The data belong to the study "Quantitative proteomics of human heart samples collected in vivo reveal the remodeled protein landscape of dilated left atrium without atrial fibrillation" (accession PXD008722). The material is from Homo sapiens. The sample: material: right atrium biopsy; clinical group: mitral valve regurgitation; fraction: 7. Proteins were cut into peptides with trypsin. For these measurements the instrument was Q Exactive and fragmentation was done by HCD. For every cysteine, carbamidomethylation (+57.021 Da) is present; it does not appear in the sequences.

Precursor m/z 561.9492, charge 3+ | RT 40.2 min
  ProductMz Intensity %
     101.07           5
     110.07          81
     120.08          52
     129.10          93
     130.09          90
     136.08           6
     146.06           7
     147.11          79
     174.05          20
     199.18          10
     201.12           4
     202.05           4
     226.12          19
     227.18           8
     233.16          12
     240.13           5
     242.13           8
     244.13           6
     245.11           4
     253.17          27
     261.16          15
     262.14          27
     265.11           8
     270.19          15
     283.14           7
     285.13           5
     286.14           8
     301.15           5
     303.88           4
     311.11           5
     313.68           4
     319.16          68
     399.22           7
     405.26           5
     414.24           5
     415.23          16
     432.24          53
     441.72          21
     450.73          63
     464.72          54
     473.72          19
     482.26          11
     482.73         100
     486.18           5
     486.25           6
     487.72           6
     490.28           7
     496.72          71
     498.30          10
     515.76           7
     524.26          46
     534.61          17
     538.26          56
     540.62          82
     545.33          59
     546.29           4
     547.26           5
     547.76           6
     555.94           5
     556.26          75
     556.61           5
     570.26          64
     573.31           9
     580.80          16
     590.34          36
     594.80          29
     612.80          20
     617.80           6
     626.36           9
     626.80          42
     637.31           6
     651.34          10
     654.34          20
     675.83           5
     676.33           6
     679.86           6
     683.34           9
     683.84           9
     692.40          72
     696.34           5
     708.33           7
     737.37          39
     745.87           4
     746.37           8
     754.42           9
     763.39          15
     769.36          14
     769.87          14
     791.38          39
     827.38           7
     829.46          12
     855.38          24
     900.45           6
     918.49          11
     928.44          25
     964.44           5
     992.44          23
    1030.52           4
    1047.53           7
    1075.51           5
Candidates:
#1 LRYGM[Oxidation]W[Dioxidation]HFLLGDK (probable)
Theoretical neutral mass: 1682.8239 Da | Mass error: +1.1 ppm | Share of listed intensity explained: 63% | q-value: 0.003 | Taxon: Homo sapiens | Residues whose order the peaks leave open: L1-R2, Y3-G4
Fragment matches:
ion	m/z
y1	147.11
y2	262.14
y3	319.16
y4	432.24
y5	545.33
y6	692.40
y7	829.46
y7^2	415.23
y8	1047.53
y8^2	524.26
b2	270.19
b4	490.28
b5	637.31
b6	855.38
b7	992.44
b7^2	496.72
b8^2	570.26
b9^2	626.80
b10^2	683.34
b12^2	769.36
y1-18	129.10
y1-17	130.09
y2-18	244.13
y2-17	245.11
y3-18	301.15
y4-18	414.24
y8-17^2	515.76
b2-17	253.17
b5-64	573.31
b6-64	791.38
b7-64	928.44
b7-18^2	487.72
b8-64	1075.51
b9-18^2	617.80
a3	405.26
a6	827.38
a7	964.44
prec-64^3	540.62
prec-18^3	555.94
int(LL-28)	199.18
int(LL)	227.18
int(FL-28)	233.16
int(FL)	261.16
int(HF)	285.13
int(LGD)	286.14
int(LLGD)	399.22
imm. H	110.07
imm. F	120.08
imm. Y	136.08
b10^2 iso1	683.84
b12^2 iso1	769.87